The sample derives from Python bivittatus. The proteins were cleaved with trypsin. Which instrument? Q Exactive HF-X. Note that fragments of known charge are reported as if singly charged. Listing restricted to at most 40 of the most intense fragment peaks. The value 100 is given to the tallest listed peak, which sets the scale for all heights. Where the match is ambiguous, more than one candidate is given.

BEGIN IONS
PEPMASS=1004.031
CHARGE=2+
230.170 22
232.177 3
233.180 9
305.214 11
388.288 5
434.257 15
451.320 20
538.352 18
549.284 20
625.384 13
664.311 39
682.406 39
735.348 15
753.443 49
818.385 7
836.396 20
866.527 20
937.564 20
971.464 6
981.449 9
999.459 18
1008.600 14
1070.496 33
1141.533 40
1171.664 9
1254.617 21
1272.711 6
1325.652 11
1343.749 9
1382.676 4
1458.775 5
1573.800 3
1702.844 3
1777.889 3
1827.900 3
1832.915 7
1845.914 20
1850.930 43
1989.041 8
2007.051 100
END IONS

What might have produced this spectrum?
(+304.21)-EDDATYAAIAGSSK(+304.21), 0.99

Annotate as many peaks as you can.
305.214 -> whole tag | 434.257 -> b1 | 451.320 -> y1 | 538.352 -> y2 | 549.284 -> b2 | 625.384 -> y3 | 664.311 -> b3 | 682.406 -> y4 | 735.348 -> b4 | 753.443 -> y5 | 818.385 -> b5-H2O | 836.396 -> b5 | 866.527 -> y6 | 937.564 -> y7 | 971.464 -> a6 | 981.449 -> b6-H2O | 999.459 -> b6 | 1008.600 -> y8 | 1070.496 -> b7 | 1141.533 -> b8 | 1171.664 -> y9 | 1254.617 -> b9 | 1272.711 -> y10 | 1325.652 -> b10 | 1343.749 -> y11 | 1382.676 -> b11 | 1458.775 -> y12 | 1573.800 -> y13 | 2007.051 -> parent

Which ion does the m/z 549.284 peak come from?
m/z 549.284: b2, the first 2 residues (ED), charge 1+.

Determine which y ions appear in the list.
y1, y2, y3, y4, y5, y6, y7, y8, y9, y10, y11, y12 and y13.

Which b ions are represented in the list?
b1, b2, b3, b4, b5, b6, b7, b8, b9, b10 and b11.